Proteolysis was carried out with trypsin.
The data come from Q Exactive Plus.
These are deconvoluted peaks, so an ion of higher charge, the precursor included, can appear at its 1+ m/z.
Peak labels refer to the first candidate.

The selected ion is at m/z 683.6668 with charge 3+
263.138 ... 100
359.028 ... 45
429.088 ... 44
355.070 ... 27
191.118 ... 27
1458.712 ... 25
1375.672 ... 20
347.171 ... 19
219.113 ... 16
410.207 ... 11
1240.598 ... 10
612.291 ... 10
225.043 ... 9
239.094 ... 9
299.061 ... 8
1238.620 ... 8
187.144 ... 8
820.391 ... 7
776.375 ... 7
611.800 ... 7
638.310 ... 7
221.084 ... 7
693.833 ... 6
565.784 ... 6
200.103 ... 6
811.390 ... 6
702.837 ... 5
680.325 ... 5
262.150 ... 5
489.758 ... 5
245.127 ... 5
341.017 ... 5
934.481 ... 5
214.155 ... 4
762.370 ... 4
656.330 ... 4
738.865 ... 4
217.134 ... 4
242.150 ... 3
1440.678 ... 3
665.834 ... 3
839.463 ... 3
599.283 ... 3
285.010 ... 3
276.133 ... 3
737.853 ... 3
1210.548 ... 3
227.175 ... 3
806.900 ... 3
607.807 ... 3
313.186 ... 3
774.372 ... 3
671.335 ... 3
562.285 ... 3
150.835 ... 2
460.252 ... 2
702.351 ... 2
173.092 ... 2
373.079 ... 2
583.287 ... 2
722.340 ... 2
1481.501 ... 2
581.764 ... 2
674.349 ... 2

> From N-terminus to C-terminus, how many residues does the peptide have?
17 residues.

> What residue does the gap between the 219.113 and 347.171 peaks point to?
The match is glutamine (Q): gap 128.058, residue mass 128.059.

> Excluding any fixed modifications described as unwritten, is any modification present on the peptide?
Nope.

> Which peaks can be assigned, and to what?
y2 +PF at 263.138, y3 +F at 410.207, b2 +FA at 219.113, b3 +Q at 347.171, b4 +L at 460.252, b11 at 1238.620, b12 +H at 1375.672, b13 2+ +T at 738.865, b14 2+ +Y at 820.391, y2-H2O at 245.127, b13-H2O at 1458.712, a2 at 191.118, internal-AQ at 200.103, internal-QL-CO at 214.155, internal-QL at 242.150, internal-AQL at 313.186

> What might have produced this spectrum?
FAQLVQDHEVAHTYFPF [0.99]

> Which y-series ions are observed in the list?
y2 and y3.

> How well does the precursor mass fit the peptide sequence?
Compared with the calculated m/z (683.6670), the error amounts to -0.3 ppm.

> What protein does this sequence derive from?
Peptidase M1 membrane alanine aminopeptidase domain-containing protein (SAMN05444388_102437, A0A1M5J9L9), residues 381 to 397; the same sequence is also encoded elsewhere (other genes: 1).